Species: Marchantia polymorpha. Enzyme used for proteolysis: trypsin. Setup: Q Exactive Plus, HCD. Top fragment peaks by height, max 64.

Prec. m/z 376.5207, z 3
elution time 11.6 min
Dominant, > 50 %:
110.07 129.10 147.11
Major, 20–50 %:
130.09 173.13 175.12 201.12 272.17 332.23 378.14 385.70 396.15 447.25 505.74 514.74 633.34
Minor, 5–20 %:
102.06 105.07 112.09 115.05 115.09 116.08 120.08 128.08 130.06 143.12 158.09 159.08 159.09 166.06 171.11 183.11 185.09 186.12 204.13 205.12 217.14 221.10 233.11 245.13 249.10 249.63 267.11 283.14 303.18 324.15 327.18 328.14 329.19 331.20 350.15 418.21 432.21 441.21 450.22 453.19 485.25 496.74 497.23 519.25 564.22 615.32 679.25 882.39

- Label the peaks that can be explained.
  147.11 is y1, 332.23 is y3, 447.25 is y4, 633.34 is y5, 385.70 is y6^2, 450.22 is y7^2, 514.74 is y8^2, 129.10 is y1-H2O, 130.09 is y1-NH3, 441.21 is y7-H2O^2, 505.74 is y8-H2O^2, 201.12 is a2, 186.12 is internal GK, 249.10 is internal EH-H2O, 267.11 is internal EH, 324.15 is internal HW, 378.14 is internal EEH-H2O, 396.15 is internal EEH, 453.19 is internal EHW, 102.06 is E immonium, 110.07 is H immonium, 159.09 is W immonium

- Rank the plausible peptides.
  VEEHWN[Deamidated]GKK
Est. probability: 98%
Close rivals: none found